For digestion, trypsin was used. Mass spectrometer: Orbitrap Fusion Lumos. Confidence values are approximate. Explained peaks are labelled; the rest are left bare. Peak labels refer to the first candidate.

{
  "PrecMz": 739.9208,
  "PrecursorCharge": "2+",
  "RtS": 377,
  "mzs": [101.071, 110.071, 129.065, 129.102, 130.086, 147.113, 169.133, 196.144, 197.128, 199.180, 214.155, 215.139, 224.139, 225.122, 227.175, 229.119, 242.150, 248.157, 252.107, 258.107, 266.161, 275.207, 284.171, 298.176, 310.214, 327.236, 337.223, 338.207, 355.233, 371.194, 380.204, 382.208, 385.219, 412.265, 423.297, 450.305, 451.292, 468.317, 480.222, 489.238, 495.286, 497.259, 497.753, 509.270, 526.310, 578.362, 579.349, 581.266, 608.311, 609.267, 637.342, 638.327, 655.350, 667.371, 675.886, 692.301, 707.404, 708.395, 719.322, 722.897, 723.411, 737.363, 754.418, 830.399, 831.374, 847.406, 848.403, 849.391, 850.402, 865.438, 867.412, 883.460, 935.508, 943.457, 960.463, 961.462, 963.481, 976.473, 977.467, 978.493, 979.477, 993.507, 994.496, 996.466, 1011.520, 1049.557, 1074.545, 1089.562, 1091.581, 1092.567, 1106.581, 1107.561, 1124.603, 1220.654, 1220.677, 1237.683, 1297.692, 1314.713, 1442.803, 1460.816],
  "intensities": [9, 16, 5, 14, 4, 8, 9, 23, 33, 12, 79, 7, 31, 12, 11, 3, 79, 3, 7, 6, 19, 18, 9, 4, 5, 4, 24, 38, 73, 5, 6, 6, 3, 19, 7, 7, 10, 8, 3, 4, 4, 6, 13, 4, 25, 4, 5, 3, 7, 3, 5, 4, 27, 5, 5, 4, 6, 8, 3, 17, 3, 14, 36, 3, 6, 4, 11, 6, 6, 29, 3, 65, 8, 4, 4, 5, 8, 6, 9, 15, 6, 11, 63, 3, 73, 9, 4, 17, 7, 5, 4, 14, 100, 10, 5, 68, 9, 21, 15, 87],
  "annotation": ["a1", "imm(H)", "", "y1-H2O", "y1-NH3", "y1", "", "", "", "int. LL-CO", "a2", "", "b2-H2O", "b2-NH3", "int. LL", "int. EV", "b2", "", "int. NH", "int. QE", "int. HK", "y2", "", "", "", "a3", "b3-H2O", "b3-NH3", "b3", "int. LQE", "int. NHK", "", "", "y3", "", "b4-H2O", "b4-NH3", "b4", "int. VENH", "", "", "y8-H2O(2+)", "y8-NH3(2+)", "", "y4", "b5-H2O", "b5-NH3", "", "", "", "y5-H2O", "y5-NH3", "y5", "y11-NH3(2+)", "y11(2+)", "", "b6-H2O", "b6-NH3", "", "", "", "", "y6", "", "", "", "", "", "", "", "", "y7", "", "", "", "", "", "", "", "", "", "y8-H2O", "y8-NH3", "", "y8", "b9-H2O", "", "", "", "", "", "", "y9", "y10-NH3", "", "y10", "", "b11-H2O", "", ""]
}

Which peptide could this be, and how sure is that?
QLLLQEVENHKK, firm, 99%

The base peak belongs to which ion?
What appears at m/z 1124.603 is y9, namely the last 9 residues (LQEVENHKK), charge 1+.